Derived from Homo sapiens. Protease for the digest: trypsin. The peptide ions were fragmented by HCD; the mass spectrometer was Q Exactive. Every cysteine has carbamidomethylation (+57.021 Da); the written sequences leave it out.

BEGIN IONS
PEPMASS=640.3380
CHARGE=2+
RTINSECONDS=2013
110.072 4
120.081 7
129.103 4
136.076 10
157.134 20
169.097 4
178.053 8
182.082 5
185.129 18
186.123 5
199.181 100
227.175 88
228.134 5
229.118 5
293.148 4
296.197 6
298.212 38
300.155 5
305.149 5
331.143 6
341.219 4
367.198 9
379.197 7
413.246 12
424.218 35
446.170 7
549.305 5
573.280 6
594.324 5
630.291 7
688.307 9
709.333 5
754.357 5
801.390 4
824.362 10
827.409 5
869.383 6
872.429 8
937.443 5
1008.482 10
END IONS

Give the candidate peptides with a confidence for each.
  ILALDCGLKYN	high

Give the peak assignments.
immonium Y 136.076, int(LA-28) 157.134, int(LA) 185.129, a(2) 199.181, b(2) 227.175, int(LD) 229.118, b(3) 298.212, int(ALD) 300.155, int(CGL) 331.143, y(3) 424.218, int(LDCG) 446.170, y(5) 594.324, y(6) 754.357, y(7) 869.383

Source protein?
Multifunctional protein CAD (CAD, P27708), residues 178 to 188.

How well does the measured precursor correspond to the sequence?
The m/z should be 640.3394 in theory, so the error is -2.2 ppm.